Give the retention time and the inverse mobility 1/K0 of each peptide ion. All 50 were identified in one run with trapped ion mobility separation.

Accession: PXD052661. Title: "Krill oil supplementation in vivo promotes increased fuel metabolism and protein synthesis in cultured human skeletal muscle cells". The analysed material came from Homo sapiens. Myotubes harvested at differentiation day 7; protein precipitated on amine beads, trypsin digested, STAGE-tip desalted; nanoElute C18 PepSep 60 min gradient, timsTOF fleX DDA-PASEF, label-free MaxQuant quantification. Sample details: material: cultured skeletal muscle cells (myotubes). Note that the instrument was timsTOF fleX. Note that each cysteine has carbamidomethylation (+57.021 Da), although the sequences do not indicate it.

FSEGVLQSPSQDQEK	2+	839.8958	19.2	0.943
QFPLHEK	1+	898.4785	9.6	1.257
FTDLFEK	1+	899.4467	24.8	1.261
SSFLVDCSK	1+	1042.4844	17.9	1.273
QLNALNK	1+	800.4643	9.3	1.185
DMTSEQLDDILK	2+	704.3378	36.5	0.904
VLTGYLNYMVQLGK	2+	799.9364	44.7	0.973
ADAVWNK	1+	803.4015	10.8	1.179
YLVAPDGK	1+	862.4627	13.8	1.236
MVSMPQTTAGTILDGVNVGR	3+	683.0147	39.6	0.878
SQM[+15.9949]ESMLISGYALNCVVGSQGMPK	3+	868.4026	43.3	1.000
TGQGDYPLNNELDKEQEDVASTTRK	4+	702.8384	21.9	0.885
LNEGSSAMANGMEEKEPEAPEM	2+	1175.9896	25.4	1.121
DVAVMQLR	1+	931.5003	23.9	1.272
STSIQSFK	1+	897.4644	12.1	1.251
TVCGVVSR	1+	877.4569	9.4	1.241
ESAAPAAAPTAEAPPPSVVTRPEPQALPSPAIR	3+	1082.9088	31.4	0.995
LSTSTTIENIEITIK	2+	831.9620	36.9	0.989
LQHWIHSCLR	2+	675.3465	13.1	0.901
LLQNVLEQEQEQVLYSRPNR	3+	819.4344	33.4	0.928
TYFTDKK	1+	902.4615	7.6	1.257
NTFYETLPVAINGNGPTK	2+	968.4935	35.7	1.041
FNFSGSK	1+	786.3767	12.9	1.170
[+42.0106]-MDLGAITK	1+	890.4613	35.5	1.257
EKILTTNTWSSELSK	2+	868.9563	24.4	0.999
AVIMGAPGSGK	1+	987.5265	14.2	1.274
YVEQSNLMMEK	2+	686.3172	18.9	0.887
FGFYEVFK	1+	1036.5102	38.2	1.275
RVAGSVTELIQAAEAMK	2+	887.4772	39.7	1.046
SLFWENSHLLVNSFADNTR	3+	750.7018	42.8	0.900
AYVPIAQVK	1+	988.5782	20.8	1.275
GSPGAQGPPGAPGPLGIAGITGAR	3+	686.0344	34.6	0.895
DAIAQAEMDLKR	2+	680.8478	23.3	0.918
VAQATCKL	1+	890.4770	9.2	1.243
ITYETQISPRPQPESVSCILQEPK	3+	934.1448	31.8	1.009
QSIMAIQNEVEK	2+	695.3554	23.9	0.901
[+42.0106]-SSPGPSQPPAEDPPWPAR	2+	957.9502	30.4	1.014
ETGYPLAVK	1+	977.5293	18.3	1.275
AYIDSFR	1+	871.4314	19.4	1.242
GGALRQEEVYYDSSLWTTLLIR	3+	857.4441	51.0	0.895
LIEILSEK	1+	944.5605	27.0	1.273
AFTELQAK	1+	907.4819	14.7	1.256
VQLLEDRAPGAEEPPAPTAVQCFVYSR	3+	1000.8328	37.5	0.964
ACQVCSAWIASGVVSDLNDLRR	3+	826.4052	43.6	0.985
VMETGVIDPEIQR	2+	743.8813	26.2	0.924
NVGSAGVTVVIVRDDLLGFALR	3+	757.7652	54.7	0.922
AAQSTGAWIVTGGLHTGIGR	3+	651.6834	30.5	0.858
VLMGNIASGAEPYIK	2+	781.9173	32.6	0.957
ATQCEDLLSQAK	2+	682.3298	17.6	0.887
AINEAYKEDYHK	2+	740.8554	8.4	0.927